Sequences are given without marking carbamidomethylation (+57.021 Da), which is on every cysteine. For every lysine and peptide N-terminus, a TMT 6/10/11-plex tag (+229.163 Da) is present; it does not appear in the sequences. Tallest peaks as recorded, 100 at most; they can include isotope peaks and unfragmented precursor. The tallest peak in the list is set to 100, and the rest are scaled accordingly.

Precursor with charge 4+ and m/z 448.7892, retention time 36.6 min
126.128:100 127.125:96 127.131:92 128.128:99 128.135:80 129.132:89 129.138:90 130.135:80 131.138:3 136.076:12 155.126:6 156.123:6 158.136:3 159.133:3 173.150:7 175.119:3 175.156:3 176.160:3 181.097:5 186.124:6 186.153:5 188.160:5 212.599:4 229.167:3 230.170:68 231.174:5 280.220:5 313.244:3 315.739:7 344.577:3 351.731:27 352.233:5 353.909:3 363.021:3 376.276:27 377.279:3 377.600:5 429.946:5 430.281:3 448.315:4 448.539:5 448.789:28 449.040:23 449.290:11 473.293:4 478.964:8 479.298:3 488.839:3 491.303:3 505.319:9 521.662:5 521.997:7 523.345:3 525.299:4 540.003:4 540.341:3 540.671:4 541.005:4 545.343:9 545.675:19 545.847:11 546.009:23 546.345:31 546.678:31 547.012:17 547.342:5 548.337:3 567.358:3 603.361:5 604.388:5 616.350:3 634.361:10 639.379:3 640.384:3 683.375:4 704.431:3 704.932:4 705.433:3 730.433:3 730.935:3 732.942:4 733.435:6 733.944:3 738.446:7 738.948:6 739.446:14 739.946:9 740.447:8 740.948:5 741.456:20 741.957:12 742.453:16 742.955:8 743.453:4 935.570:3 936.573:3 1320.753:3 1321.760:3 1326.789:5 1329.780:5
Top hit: KDKVEEK
Confidence: 0.99
Modified residues: only the fixed ones | Formula: C69[13C]16H146N14[15N]4O22 | Bond coverage: 6 of 6 | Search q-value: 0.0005 | Taxon: Mus musculus | Precursor neutral mass: 1791.128 Da | Order not fixed by the main ion series: none
Explained peaks: 126.128 -> tag reporter, 127.125 -> tag reporter, 127.131 -> tag reporter, 128.128 -> tag reporter, 128.135 -> tag reporter, 129.132 -> tag reporter, 129.138 -> tag reporter, 130.135 -> tag reporter, 131.138 -> tag reporter, 230.170 -> intact tag, 231.174 -> intact tag 13C, 351.731 -> b2^2+, 352.233 -> b2^2+ 13C, 353.909 -> b3^3+, 376.276 -> y1, 377.279 -> y1 13C, 429.946 -> b5^3+, 430.281 -> b5^3+ 13C, 448.789 -> precursor^4+, 449.040 -> precursor^4+ 13C, 449.290 -> precursor^4+ 13C2, 505.319 -> y2, 545.847 -> y5^2+, 603.361 -> y6^2+, 616.350 -> y3-18, 634.361 -> y3, 733.435 -> y4

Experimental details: The material is from Mus musculus. Liver lysed in urea/CHAPS buffer, desalted, TMT-10-plex labelled; nano-UPLC (C18, 150 min gradient) on Q Exactive HF; search against mouse UniProt in ProteomeDiscoverer 2.2. Sample details: material: liver. Digested with trypsin. Mass spectrometer used: Q Exactive HF.